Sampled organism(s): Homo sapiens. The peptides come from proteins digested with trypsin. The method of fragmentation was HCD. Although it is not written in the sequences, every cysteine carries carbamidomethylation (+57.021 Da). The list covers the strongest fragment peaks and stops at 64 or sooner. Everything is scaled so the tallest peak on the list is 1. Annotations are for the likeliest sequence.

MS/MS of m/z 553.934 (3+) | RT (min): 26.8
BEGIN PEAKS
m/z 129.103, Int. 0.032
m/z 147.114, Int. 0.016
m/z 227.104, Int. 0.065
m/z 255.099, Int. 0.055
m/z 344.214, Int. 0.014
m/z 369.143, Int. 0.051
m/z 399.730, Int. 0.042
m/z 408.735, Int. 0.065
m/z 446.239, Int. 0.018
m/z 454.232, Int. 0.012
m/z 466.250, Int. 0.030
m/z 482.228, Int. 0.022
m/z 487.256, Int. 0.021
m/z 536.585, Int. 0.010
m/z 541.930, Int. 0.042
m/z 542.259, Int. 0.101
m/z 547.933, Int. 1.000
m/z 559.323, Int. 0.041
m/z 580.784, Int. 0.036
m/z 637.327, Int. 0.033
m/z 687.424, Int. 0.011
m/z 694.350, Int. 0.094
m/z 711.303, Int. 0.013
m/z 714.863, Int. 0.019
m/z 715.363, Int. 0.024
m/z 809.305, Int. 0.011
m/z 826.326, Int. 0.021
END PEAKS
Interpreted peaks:
ion	m/z
precursor-H2O³⁺	547.933
y12²⁺	694.350
y7²⁺	408.735
b2-H2O	255.099
b3-H2O	369.143
y7-H2O²⁺	399.730
y5	559.323
y10²⁺	580.784
y11²⁺	637.327
y1-H2O	129.103
y8²⁺	466.250
b4-H2O	482.228
b7-H2O	826.326
y4	446.239
y1	147.114
y6²⁺	344.214
b6-H2O	711.303
y6	687.424
Hits:
1) [+42.0106]-TENLNDDEKLNNAK (99%)
PTMs: acetylation on the N-terminus | Molecular formula: C67H110N20O29 | Theoretical neutral mass: 1658.7748 Da | Share of listed intensity explained: 84% | Source protein: Plastin-2 (LCP1, P13796) | Organism: Homo sapiens | Observed mass: 1658.780 Da | Order not shown by the fragments: T1-E2, N5-D6, N11-A13